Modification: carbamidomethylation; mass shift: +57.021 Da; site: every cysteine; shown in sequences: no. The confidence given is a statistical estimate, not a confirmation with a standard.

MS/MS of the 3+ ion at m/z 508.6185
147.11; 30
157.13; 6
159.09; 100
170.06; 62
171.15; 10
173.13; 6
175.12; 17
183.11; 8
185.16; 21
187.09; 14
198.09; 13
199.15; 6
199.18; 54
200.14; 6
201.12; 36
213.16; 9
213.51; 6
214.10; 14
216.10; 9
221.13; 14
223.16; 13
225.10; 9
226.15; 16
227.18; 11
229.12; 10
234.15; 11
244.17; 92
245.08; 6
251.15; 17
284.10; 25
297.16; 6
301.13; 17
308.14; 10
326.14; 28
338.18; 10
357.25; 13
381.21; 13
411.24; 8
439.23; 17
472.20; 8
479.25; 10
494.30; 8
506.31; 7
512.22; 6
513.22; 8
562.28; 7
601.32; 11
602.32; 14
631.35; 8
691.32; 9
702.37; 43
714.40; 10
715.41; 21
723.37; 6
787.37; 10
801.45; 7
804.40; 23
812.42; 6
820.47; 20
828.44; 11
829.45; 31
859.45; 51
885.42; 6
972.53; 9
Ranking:
1. LITSHLPMHLFSK (confidence 0.99)
Modifications: none | Monoisotopic mass: 1522.8330 Da | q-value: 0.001
What each peak is: 147.11 (y1) | 234.15 (y2) | 381.21 (y3) | 494.30 (y4) | 631.35 (y5) | 859.45 (y7) | 972.53 (y8) | 227.18 (b2) | 199.18 (a2)

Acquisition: Sample origin: Rattus norvegicus. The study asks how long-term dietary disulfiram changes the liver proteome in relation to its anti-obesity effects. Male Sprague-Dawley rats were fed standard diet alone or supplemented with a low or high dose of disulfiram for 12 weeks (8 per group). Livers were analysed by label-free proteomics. Sample conditions: strain: Sprague-Dawley; material: liver; treatment: none (standard diet alone); dose: 0 mg/kg body weight; medium: standard diet; time: 12 weeks. Cleavage enzyme: trypsin. Acquisition: HCD on Q Exactive.